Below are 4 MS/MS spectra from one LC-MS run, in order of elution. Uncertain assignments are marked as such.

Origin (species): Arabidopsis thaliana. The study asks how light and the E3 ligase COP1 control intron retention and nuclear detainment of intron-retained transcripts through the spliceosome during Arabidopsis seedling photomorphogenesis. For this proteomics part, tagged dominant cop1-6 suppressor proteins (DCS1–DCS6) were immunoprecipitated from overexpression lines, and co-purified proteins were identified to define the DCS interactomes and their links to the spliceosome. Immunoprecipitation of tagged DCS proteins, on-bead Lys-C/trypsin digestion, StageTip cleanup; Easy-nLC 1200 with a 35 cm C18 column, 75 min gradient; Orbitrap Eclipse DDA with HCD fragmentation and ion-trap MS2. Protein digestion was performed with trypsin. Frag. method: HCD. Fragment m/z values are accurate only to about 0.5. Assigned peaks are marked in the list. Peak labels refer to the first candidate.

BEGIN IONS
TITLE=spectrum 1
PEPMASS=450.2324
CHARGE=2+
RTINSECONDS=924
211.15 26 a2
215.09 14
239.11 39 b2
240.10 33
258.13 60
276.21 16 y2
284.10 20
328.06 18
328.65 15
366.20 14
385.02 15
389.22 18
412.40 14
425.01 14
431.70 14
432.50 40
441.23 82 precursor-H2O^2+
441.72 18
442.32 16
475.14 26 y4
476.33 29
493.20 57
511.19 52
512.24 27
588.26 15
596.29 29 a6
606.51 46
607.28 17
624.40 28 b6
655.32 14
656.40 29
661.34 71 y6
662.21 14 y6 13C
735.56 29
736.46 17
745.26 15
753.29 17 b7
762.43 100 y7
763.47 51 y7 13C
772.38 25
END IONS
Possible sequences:
  HTEGAKEK (favoured, 75%)

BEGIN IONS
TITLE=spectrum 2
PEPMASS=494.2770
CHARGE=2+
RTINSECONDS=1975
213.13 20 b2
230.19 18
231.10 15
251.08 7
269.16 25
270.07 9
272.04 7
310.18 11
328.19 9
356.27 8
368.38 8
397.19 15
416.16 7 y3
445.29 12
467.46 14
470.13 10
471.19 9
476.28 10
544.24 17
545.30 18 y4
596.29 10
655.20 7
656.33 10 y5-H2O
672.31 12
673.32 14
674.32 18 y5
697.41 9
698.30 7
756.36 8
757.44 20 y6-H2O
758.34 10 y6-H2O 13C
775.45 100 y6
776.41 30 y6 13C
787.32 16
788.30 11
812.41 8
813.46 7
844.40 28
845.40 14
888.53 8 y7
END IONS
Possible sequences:
  VITEEQLR (secure, 98%)
PTMs: none; Calculated mass: 986.5397 Da; Share of listed intensity explained: 40%; Bond coverage: 5 of 7

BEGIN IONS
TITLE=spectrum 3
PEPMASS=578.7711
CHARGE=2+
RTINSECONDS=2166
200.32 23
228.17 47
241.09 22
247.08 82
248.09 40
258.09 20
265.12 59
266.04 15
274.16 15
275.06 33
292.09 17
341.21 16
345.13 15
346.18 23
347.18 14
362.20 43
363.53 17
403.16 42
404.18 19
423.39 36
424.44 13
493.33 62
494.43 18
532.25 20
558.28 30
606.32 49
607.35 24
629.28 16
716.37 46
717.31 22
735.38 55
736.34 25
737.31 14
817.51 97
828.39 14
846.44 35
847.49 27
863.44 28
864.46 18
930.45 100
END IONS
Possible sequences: unidentified

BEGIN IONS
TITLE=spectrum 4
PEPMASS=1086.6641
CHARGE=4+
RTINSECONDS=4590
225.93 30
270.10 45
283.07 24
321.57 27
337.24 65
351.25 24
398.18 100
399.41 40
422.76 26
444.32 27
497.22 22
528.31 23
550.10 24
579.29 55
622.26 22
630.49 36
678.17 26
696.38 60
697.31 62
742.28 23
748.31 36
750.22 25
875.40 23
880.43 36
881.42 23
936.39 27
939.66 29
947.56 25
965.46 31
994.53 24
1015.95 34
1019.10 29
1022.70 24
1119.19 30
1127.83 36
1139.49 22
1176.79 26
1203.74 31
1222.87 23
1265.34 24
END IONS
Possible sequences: unassigned